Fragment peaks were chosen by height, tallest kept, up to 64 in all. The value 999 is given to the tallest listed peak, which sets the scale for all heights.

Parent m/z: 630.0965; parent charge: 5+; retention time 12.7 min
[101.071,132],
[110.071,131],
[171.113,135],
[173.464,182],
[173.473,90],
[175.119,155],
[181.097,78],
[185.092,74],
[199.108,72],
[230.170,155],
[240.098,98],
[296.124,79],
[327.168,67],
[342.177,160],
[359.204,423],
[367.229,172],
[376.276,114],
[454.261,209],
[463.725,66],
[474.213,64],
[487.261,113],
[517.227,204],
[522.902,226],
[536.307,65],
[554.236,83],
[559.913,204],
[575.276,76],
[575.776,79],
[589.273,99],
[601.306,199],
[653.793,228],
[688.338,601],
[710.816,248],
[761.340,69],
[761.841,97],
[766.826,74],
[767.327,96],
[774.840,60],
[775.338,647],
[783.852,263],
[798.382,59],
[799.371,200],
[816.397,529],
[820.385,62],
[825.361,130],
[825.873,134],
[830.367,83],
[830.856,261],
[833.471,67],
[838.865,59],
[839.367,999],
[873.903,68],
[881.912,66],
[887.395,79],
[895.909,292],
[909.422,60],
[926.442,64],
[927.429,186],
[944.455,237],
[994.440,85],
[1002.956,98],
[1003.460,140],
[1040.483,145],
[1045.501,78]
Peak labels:
- 175.119: y1
- 359.204: y3
- 487.261: y4
- 601.306: y5
- 688.338: y6
- 816.397: y7
- 944.455: y8
- 1045.501: y9
- 367.229: b1
- 454.261: b2
- 798.382: b5
- 926.442: b6
- 463.725: b6^2
- 1040.483: b7
- 589.273: b8^2
- 653.793: b9^2
- 710.816: b10^2
- 474.213: b10^3
- 775.338: b11^2
- 517.227: b11^3
- 839.367: b12^2
- 559.913: b12^3
- 895.909: b13^2
- 1002.956: b15^2
- 820.385: b19^3
- 342.177: y3-NH3
- 799.371: y7-NH3
- 766.826: b11-NH3^2
- 830.367: b12-H2O^2
- 830.856: b12-NH3^2
- 994.440: b15-NH3^2
- 171.113: internal PT-CO
- 181.097: internal PT-H2O
- 185.092: internal SP
- 199.108: internal PT
- 327.168: internal PTQ
- 101.071: Q immonium
- 110.071: H immonium
- 230.170: cleaved tag
- 767.327: b11-NH3^2 M+1
- 1003.460: b15^2 M+1
Match: (+229.16)-HSPC(+57.02)SQNHENEQLVDPTQQSNQPSR 99%
Formula: C124[13C]4H201N42[15N]O48S | Calculated mass: 3145.4434 Da | Matched intensity: 77% | Protein match: Major facilitator superfamily (MFS) profile domain-containing protein (CTHT_0011830, G0S0Z9) | Protein positions: 236-260 | Order not shown by the fragments: P3-S5, V14-D15, P23-S24

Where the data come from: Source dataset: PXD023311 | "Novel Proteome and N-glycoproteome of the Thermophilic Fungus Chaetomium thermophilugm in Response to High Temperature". Taxonomy: Thermochaetoides thermophila. Experimental condition: strain: CGMCC 3.17990; material: mycelium; medium: CCM medium; time: 3 days growth; temperature: 30, 50 and 55 °C mixed in one TMT set; fraction: 4. Proteolysis was carried out with trypsin. Peptides were fragmented with HCD and the spectra were recorded on Q Exactive Plus.